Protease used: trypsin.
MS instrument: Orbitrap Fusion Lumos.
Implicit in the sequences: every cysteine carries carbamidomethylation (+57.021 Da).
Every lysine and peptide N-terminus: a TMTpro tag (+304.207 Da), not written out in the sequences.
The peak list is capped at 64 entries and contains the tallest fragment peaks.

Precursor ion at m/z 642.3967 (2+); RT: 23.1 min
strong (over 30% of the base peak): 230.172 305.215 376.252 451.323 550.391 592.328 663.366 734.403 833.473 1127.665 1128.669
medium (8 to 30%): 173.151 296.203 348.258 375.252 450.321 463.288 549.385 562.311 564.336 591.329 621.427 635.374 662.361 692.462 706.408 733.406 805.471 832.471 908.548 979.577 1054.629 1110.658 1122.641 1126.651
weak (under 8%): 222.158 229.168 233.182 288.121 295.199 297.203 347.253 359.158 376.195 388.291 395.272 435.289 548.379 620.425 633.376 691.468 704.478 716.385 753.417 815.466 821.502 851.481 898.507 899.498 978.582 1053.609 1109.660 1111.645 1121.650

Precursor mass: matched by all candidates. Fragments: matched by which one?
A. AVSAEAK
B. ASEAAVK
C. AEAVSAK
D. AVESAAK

Candidate B. Matches (b and y ions) = 4 for A, 12 for B, 4 for C and 4 for D.

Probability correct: 0.99
Peak annotations:
| m/z | ion |
|---|---|
| 288.121 | int. SEA |
| 305.215 | cleaved tag |
| 348.258 | a1 |
| 359.158 | int. SEAA |
| 376.252 | b1 |
| 435.289 | a2 |
| 451.323 | y1 |
| 463.288 | b2 |
| 550.391 | y2 |
| 564.336 | a3 |
| 592.328 | b3 |
| 621.427 | y3 |
| 635.374 | a4 |
| 663.366 | b4 |
| 692.462 | y4 |
| 706.408 | a5 |
| 716.385 | b5-H2O |
| 734.403 | b5 |
| 805.471 | a6 |
| 815.466 | b6-H2O |
| 821.502 | y5 |
| 833.473 | b6 |
| 908.548 | y6 |